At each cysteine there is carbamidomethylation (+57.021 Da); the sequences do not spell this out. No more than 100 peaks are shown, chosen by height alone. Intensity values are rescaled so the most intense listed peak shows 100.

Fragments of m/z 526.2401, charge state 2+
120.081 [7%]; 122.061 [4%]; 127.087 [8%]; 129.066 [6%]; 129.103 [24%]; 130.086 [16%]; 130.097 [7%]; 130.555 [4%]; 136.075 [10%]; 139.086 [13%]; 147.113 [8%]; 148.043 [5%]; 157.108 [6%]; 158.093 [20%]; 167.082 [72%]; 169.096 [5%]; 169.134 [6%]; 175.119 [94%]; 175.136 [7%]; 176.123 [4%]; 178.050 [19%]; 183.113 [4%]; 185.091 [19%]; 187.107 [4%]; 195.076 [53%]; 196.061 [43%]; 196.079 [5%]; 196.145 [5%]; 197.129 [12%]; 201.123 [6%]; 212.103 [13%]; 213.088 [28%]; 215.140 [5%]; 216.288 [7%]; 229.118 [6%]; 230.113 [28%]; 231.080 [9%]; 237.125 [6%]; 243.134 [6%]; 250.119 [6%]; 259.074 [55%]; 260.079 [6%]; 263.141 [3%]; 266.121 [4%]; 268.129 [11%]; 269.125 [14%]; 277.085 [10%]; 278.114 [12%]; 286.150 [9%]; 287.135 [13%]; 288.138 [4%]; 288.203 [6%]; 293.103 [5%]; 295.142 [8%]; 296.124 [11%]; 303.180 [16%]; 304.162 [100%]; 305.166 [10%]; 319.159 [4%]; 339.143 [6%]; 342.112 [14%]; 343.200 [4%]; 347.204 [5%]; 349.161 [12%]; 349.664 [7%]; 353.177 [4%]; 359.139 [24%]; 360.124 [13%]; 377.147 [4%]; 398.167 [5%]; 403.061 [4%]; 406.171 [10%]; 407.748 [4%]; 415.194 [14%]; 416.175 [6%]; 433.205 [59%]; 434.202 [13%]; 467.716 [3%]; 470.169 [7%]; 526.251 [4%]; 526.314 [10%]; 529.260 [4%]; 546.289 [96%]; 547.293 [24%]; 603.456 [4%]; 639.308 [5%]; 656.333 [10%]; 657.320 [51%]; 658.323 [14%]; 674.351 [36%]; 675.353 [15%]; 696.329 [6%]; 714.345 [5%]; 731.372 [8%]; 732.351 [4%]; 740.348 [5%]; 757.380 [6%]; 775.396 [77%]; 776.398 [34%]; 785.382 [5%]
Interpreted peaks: 175.119 y(1) +R | 304.162 y(2) +E | 433.205 y(3) +E | 546.289 y(4) +L | 674.351 y(5) +Q | 775.396 y(6) +T | 277.085 b(2) +EM(ox) | 157.108 y(1)-H2O | 158.093 y(1)-NH3 | 286.150 y(2)-H2O | 287.135 y(2)-NH3 | 415.194 y(3)-H2O | 416.175 y(3)-NH3 | 529.260 y(4)-NH3 | 656.333 y(5)-H2O | 657.320 y(5)-NH3 | 757.380 y(6)-H2O | 213.088 b(2)-CH4SO | 259.074 b(2)-H2O | 360.124 b(3)-H2O | 212.103 int. TQ-H2O | 215.140 int. LE-CO | 230.113 int. TQ | 243.134 int. LE | 343.200 int. TQL | 359.139 int. M(ox)TQ-H2O | 377.147 int. M(ox)TQ | 176.123 y(1) isotope | 260.079 b(2)-H2O isotope | 288.138 y(2)-NH3 isotope | 305.166 y(2) isotope | 547.293 y(4) isotope | 658.323 y(5)-NH3 isotope | 675.353 y(5) isotope | 776.398 y(6) isotope
Sequence: EM(ox)TQLEER
Probability correct: 0.99
Modifications: oxidation on M2; Formula: C41H70N12O18S; Precursor mass error: +0.4 ppm; Matched intensity: 58%; Bonds covered: 6 of 7; Order taken from the database: E1-M2

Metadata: Species in the dataset: Candida albicans and Proteus mirabilis HI4320. Sample details: strain: HI4320; medium: KBM cell culture medium; treatment: none (unconditioned medium); time: 5 h. Proteolytic enzyme: trypsin. Instrument = Q Exactive HF.